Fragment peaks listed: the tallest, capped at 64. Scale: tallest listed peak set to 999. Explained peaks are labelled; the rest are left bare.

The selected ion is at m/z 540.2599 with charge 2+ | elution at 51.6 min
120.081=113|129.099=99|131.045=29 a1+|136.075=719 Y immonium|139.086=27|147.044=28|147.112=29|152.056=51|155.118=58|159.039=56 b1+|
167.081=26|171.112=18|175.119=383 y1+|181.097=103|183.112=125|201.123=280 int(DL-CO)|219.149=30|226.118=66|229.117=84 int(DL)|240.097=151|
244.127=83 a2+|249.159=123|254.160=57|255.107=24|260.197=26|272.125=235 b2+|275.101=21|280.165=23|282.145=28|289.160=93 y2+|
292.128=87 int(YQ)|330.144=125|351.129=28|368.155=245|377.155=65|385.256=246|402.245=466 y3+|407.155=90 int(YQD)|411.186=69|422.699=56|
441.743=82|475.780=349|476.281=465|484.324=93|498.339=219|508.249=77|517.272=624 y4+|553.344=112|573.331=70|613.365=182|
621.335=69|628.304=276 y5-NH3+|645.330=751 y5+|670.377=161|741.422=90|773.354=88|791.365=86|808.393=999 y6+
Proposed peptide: (+43.01)-DIYQDLNR [85%]
PTMs: carbamylation on the N-terminus | Mass error: +0.8 ppm | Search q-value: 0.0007 | Taxon: Homo sapiens | Precursor neutral mass: 1078.505 Da | Order not fixed by the main ion series: none

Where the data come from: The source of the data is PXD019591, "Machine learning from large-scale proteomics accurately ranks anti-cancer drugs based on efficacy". This one is from Homo sapiens. Conditions of this sample: material: cancer cell line. The enzyme used for digestion was trypsin. Recorded on Q Exactive Plus.